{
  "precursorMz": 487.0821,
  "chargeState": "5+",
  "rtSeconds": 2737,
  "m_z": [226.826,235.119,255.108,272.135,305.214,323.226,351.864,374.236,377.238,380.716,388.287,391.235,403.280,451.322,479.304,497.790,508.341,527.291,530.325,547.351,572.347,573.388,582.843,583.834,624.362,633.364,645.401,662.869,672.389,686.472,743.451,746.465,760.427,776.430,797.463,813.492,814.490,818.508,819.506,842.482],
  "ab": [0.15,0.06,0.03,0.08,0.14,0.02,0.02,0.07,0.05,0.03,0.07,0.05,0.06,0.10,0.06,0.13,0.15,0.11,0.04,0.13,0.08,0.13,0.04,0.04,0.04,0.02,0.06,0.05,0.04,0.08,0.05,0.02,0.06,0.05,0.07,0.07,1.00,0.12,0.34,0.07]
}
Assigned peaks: y1 +K(+304.21) 451.32, y2 +G 508.34, y3 +H 645.40, y4 +D 760.43, y4^2 380.72, y7^2 +GHV 527.29, y7^3 351.86, y8^2 +I 583.83, y10^2 +GT 662.87, y12^2 +NI 776.43, b2 +NK(+304.21) 547.35, b4^2 +PH 391.24, b6^2 +VN 497.79, b8^2 +IG 582.84, b9^2 +T 633.36, b2-NH3 530.33, b9-H2O^2 624.36, cleaved tag 305.21
Putative IDs:
1. NK(+304.21)PHVNIGTIGHVDHGK(+304.21) (confidence 99%)
Formula: C95[13C]14H177N29[15N]4O29
Share of listed intensity explained: 32%
Cleavages seen: 12 of 16
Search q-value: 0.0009
Taxon: Bdellovibrio bacteriovorus
Measured neutral mass: 2430.374 Da
Stretches of unproven order: N1-K2, P3-H4, G11-V13

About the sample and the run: Cleavage enzyme: trypsin. Spectra were acquired on Orbitrap Fusion Lumos.